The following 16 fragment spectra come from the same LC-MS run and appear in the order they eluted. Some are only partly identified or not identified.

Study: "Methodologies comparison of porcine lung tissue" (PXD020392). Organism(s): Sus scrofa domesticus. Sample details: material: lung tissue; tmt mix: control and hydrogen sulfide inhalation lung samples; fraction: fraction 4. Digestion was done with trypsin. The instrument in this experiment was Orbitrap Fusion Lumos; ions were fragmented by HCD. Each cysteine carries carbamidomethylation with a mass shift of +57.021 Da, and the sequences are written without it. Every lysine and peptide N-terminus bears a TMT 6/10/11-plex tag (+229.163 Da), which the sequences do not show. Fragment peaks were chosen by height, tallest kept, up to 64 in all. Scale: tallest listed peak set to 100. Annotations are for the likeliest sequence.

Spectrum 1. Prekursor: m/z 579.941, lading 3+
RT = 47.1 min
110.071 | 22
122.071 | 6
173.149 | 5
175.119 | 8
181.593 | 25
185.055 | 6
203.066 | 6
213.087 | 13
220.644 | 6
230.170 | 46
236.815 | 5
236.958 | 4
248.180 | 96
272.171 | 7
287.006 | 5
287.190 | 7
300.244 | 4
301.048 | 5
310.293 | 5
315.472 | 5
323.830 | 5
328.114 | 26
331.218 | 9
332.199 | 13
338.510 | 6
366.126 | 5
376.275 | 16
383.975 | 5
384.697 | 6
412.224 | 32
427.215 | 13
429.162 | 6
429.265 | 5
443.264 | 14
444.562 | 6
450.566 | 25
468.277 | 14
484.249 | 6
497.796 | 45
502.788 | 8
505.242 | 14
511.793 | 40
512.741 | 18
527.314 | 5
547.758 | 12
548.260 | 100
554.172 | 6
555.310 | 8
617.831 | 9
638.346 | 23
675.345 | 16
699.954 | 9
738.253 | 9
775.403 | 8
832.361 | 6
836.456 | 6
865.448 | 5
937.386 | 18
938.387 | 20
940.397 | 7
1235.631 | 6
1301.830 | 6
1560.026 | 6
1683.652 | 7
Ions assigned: none made
Top hit: unassigned

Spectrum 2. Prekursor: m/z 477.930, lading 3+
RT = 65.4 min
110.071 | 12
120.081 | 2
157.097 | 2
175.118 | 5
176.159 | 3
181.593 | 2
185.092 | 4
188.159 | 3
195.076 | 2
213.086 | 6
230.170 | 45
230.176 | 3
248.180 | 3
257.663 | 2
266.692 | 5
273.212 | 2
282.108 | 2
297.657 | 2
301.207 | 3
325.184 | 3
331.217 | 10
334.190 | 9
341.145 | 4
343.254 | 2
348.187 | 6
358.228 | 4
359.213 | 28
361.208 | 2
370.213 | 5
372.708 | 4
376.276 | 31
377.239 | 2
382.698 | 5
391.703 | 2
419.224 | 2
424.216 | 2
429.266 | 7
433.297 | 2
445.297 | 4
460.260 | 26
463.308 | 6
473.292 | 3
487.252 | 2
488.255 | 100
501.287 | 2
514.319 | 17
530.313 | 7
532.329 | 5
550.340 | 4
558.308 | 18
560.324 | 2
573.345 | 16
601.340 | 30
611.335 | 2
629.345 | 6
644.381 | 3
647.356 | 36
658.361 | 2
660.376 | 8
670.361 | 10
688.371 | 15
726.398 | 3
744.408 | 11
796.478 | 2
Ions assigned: none made
Top hit: unassigned

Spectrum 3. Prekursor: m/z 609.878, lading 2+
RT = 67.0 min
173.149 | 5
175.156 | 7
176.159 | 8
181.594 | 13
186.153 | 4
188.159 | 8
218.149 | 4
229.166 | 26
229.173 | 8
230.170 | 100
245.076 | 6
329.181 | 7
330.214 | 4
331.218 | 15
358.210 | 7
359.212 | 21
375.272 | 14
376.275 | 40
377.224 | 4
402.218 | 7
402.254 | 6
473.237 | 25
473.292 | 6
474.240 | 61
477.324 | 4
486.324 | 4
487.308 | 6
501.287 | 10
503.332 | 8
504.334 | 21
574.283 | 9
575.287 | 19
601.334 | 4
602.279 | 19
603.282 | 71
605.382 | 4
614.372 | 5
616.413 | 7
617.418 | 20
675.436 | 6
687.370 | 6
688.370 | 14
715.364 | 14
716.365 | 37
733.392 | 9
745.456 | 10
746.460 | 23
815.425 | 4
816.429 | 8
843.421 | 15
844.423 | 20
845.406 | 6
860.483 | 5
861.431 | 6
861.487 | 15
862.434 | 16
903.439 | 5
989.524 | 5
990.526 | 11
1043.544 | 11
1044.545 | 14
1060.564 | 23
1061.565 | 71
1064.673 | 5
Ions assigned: 230.17 [whole tag]; 376.28 [y1]; 501.29 [b3]; 402.22 [b2]; 473.29 [a3]; 614.37 [b4]; 477.32 [y2]; 605.38 [y3]
Top hit: DGVIQTK
Reliability: 0.55
Competing matches: TAAEQLK 0.05; something else 0.40
The evidence is split between these peptides.

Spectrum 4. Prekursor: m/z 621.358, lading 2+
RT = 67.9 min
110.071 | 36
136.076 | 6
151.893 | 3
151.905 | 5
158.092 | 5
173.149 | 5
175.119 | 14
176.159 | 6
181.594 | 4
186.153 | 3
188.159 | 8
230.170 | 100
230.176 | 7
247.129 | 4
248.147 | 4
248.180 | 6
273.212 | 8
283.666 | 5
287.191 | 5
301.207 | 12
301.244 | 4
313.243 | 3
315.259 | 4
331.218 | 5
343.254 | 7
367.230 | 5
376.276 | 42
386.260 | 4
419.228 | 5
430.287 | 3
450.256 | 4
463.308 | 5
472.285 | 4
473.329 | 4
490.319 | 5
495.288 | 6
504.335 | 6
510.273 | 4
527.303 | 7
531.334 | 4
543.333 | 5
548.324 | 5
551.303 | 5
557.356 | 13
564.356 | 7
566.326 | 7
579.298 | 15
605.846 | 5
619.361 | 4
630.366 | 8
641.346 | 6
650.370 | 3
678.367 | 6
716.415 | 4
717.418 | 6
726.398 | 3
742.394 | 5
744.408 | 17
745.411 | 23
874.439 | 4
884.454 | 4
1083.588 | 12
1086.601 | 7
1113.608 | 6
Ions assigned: 230.17 [whole tag]; 376.28 [y1]; 579.30 [b3]; 564.36 [y3]; 136.08 [Y immonium]; 678.37 [b4]; 287.19 [b1]; 463.31 [y2]; 551.30 [a3]; 450.26 [b2]; 650.37 [a4]
Top hit: GYEVTSK
Reliability: 0.80
Competing matches: something else 0.20

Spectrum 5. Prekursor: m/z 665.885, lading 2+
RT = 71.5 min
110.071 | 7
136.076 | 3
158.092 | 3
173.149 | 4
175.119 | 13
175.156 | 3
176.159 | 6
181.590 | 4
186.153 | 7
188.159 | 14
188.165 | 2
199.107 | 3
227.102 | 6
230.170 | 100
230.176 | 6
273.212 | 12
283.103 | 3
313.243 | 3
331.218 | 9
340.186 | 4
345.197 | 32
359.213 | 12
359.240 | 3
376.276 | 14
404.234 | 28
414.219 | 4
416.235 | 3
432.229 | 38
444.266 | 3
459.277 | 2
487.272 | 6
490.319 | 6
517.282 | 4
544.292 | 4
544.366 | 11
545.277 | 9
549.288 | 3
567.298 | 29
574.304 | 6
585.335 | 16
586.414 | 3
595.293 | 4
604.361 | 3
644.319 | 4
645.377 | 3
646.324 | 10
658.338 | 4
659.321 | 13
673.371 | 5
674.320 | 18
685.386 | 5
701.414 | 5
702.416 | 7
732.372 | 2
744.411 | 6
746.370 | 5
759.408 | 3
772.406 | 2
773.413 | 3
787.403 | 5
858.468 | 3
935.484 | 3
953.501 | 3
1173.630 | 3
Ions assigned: 230.17 [whole tag]; 674.32 [b4]; 376.28 [y1]; 359.21 [b1]; 544.37 [y3]; 646.32 [a4]; 331.22 [a1]; 545.28 [b3]; 787.40 [b5]; 517.28 [a3]; 759.41 [a5]; 416.24 [b2]
Top hit: EGEEIPAK
Reliability: 0.65
Competing matches: something else 0.35

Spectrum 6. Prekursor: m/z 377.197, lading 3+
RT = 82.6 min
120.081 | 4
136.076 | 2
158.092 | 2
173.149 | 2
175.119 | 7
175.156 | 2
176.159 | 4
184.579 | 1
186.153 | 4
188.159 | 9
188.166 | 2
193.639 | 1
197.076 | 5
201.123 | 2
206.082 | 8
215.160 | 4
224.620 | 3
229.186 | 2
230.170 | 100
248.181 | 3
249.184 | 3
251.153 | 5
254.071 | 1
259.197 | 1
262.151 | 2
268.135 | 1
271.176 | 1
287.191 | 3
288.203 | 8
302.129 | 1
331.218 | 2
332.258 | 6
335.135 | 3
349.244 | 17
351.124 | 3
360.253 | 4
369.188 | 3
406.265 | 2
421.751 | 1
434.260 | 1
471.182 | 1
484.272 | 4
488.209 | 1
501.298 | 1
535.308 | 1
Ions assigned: none made
Top hit: unidentified

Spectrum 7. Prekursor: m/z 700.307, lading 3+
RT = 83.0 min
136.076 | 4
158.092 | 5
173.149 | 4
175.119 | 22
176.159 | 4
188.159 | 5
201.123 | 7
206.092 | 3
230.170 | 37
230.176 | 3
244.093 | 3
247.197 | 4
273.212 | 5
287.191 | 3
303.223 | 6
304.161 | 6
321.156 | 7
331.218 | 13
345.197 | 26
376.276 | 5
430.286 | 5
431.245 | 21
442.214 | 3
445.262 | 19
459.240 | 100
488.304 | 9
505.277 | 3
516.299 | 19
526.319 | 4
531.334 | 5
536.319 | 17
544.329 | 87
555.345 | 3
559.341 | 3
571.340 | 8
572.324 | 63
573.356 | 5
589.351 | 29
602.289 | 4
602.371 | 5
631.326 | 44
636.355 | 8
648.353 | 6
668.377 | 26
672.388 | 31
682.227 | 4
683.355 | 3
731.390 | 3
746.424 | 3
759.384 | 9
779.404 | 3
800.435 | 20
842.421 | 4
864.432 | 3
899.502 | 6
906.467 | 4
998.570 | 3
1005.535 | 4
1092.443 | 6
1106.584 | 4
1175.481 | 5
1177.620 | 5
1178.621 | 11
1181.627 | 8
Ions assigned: none made
Top hit: unassigned

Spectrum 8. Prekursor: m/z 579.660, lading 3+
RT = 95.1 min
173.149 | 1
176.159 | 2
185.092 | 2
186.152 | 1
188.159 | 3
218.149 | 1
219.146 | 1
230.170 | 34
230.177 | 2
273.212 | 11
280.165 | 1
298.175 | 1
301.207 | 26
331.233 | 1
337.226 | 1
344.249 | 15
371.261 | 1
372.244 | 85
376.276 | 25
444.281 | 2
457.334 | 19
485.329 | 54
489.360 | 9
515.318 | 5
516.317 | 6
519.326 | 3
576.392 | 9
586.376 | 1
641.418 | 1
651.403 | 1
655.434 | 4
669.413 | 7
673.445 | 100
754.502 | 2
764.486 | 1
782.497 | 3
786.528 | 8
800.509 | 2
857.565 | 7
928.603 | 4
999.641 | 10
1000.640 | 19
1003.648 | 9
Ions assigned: none made
Top hit: no peptide assigned
Some peaks fit a peptide that may have been co-isolated: AAIPSIK/2 at m/z 579.39, with 372.24 [b2]; 376.28 [y1]; 485.33 [b3]; 489.36 [y2]; 576.39 [y3]; 669.41 [b5]; 673.45 [y4]; 782.50 [b6]; 786.53 [y5]; 857.57 [y6]

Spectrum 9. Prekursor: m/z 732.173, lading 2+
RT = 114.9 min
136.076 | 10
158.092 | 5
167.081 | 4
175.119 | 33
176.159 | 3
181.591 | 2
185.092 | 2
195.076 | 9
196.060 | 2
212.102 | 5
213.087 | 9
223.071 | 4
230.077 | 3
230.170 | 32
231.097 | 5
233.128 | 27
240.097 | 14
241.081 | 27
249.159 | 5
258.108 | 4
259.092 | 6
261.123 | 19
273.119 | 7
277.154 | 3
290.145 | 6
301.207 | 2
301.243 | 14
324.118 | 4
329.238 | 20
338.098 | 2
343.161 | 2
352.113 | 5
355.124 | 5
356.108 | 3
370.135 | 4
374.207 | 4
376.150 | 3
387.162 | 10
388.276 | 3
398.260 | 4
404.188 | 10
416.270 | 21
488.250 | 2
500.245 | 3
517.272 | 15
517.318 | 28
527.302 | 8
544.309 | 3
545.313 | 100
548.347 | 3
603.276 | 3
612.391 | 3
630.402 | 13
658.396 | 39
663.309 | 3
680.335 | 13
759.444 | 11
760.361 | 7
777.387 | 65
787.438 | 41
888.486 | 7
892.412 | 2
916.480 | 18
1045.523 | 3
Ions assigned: none made
Top hit: not identified

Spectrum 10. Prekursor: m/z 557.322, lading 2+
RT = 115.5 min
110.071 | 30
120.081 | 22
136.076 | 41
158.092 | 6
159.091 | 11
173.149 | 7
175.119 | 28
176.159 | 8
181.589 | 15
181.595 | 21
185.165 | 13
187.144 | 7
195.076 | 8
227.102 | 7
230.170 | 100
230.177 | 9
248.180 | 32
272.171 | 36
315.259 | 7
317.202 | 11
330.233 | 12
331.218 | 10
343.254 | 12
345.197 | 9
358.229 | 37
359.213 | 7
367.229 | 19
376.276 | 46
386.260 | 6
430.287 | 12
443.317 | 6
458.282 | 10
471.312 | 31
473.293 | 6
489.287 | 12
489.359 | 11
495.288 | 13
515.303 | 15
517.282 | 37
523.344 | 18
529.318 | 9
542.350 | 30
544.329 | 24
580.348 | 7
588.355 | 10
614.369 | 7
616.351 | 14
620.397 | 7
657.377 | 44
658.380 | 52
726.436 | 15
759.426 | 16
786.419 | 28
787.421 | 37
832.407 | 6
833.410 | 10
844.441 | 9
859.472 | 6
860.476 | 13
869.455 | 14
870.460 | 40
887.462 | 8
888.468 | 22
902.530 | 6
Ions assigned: none made
Top hit: unassigned

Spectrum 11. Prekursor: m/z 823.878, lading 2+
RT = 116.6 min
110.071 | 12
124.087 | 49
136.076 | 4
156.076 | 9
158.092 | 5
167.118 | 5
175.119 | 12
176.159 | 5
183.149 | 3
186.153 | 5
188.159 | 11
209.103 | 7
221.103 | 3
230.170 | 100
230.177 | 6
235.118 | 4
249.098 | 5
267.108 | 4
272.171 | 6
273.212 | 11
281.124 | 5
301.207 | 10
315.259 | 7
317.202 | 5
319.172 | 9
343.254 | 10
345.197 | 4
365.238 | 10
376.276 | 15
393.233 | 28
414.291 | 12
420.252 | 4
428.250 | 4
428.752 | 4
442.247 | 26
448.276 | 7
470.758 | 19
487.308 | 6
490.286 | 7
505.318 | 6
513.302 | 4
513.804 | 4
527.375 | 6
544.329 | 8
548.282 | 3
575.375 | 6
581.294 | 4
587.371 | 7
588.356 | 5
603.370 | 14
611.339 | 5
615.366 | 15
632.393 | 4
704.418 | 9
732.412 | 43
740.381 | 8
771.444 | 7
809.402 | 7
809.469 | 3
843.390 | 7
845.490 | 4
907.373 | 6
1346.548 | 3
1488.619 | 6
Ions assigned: none made
Top hit: unidentified

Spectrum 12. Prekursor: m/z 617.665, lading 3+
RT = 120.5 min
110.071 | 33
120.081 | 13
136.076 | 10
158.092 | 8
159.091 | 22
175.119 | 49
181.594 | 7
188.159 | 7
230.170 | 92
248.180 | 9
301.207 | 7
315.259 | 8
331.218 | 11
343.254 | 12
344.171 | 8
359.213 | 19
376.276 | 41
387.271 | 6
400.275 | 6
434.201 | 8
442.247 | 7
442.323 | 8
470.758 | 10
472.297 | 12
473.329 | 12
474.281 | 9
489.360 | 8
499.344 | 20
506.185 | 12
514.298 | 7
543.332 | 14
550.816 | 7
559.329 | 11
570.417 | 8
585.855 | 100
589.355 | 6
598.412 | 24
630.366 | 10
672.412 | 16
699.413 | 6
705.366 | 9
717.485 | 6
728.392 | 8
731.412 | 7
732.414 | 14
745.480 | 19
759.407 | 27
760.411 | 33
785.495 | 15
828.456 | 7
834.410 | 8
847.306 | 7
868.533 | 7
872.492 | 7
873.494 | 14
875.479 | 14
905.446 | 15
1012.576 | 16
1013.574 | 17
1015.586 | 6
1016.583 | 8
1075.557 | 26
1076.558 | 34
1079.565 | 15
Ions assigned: 230.17 [whole tag]; 175.12 [y1]; 110.07 [H immonium]; 598.41 [b4]; 499.34 [b3]; 745.48 [b5]; 905.45 [y8-CH4SO]; 120.08 [F immonium]; 343.25 [b1]; 136.08 [Y immonium]; 705.37 [y6-CH4SO]; 442.32 [b2]; 158.09 [y1-NH3]; 834.41 [y7-CH4SO]; 570.42 [a4]; 315.26 [a1]; 717.49 [a5]
Top hit: LVGVFHAEYGM(ox)LNR
Reliability: 0.60
Competing matches: something else 0.40
Further peaks fit a co-eluting peptide: ELASELWR/2 at m/z 616.85, with 472.30 [b2]; 474.28 [y3]; 543.33 [b3]; 630.37 [b4]; 759.41 [b5]; 872.49 [b6]

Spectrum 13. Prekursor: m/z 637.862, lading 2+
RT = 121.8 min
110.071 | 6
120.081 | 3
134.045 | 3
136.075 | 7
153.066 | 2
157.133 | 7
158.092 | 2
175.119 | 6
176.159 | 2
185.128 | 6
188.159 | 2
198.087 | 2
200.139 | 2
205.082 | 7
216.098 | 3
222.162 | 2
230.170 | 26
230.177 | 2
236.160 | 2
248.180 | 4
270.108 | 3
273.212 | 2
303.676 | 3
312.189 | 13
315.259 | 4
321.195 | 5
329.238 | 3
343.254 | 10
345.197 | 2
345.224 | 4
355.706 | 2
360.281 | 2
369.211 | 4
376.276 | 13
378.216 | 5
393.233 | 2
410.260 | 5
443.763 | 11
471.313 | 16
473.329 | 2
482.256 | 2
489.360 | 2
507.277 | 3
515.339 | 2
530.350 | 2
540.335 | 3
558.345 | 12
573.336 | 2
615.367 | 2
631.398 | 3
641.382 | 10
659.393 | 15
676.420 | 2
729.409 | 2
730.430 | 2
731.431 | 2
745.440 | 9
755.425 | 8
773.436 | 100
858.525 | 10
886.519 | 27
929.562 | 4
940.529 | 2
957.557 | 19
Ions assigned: 773.44 [b5]; 886.52 [b6]; 230.17 [whole tag]; 957.56 [b7]; 471.31 [b2]; 659.39 [b4]; 558.35 [b3]; 858.53 [a6]; 343.25 [b1]; 641.38 [b4-H2O]; 745.44 [a5]; 755.43 [b5-H2O]; 157.13 [LA-CO internal]; 205.08 [y2]; 185.13 [LA internal]; 315.26 [a1]; 929.56 [a7]; 540.34 [b3-H2O]; 631.40 [a4]; 134.05 [y1]; 216.10 [QS internal]; 198.09 [QS-H2O internal]; 530.35 [a3]; 940.53 [b7-NH3]
Top hit: LQSTNLALAD
Reliability: 0.99

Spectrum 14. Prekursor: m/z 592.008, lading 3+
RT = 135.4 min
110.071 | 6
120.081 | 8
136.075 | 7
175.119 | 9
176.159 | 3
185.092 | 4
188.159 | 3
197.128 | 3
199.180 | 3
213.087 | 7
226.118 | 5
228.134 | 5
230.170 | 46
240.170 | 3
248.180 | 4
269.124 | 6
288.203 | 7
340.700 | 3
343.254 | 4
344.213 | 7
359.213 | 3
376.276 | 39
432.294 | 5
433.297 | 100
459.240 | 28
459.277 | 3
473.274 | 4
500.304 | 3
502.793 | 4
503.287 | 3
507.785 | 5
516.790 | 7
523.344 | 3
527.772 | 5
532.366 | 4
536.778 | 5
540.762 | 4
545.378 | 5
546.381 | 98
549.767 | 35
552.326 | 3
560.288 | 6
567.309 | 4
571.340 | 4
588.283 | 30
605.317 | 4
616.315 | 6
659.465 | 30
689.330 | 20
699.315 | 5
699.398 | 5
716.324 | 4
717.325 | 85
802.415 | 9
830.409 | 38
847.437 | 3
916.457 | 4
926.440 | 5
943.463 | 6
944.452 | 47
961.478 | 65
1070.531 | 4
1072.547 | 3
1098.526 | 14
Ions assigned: none made
Top hit: unidentified

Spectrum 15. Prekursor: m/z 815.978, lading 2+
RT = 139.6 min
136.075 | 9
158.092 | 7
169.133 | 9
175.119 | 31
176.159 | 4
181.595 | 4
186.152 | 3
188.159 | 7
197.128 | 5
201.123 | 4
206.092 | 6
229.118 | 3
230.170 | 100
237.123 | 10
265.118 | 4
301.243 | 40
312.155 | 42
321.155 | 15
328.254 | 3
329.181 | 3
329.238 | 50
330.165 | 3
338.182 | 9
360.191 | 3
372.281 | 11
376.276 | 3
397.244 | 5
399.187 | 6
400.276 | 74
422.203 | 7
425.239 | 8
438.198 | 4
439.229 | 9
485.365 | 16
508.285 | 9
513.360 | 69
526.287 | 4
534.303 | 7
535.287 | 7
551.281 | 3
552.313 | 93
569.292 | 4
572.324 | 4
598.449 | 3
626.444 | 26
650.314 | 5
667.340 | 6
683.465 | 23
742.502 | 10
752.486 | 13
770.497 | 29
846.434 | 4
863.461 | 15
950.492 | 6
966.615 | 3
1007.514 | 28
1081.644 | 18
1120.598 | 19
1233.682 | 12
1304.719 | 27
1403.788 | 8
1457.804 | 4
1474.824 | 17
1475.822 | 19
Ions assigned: none made
Top hit: not identified

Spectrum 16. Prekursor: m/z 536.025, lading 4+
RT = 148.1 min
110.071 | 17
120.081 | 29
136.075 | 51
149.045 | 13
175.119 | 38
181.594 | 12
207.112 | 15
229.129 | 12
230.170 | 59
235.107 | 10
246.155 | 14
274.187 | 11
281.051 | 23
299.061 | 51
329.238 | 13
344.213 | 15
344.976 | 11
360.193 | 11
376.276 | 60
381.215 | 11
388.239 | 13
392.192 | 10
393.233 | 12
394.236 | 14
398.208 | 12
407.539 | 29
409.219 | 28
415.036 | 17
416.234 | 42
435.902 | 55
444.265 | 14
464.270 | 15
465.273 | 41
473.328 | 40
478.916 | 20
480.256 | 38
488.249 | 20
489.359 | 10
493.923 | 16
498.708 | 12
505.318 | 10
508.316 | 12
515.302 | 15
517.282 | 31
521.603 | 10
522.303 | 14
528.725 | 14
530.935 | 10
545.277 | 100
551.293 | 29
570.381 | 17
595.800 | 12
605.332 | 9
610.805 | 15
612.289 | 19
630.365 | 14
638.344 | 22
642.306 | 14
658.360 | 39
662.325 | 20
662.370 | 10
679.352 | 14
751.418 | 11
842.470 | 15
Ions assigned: none made
Top hit: unknown